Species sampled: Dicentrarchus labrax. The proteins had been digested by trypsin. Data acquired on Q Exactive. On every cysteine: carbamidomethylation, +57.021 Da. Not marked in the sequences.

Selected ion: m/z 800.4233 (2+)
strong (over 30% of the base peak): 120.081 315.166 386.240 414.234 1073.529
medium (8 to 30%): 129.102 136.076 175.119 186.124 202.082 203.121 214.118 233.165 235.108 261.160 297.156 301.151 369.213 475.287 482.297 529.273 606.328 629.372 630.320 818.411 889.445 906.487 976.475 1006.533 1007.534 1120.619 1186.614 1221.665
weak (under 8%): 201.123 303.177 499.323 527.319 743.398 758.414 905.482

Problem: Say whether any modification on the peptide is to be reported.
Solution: No modification to report.

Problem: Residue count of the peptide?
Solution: Length: 15 residues.

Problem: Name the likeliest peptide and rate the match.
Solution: LSNVLPSAPDMSQLK
Probability: 0.99
Could also be: -

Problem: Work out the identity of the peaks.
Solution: 129.102 y1-H2O, 186.124 int. NV-CO, 201.123 b2, 202.082 int. SN, 214.118 int. NV, 297.156 b3-H2O, 301.151 int. SNV, 315.166 b3, 369.213 int. LPSA, 386.240 a4, 414.234 b4, 475.287 y4, 499.323 a5, 527.319 b5, 606.328 y5, 818.411 y7, 889.445 y8, 976.475 y9, 1073.529 y10, 1186.614 y11

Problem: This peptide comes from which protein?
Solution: ADP-ribosylation factor GTPase-activating protein 3 (arfgap3, A0A8C4IXA8), residues 487 to 501.

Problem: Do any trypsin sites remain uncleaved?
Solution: Zero missed sites.

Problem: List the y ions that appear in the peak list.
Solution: y4, y5, y7, y8, y9, y10 and y11.